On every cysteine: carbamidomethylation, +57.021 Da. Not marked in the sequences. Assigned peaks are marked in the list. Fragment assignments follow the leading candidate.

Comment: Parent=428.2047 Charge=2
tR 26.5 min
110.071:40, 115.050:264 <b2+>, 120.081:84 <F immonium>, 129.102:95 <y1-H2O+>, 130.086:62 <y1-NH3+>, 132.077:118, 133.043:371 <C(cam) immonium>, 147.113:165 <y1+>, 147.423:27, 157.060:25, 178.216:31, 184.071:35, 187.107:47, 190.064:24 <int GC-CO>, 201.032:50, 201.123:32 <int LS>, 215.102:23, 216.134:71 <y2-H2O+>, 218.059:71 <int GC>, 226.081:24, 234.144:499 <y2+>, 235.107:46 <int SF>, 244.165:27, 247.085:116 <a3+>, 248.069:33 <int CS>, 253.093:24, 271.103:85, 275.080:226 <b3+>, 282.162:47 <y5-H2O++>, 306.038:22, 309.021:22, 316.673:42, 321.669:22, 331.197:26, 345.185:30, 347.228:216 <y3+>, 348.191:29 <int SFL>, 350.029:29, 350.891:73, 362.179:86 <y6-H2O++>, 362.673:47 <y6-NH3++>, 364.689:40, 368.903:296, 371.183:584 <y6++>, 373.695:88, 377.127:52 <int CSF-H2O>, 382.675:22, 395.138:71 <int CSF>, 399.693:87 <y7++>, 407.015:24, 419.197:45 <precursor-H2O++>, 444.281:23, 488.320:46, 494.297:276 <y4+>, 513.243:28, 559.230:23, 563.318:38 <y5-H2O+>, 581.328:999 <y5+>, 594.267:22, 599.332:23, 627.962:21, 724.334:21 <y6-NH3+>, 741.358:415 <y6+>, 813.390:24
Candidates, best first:
1. GGCSFLSK: 99%
PTMs: only the fixed ones; Order not shown by the fragments: none

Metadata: Recorded for this sample: run type: standard. Ion dissociation was performed by HCD. No biological sample was used; the peptides were synthesised.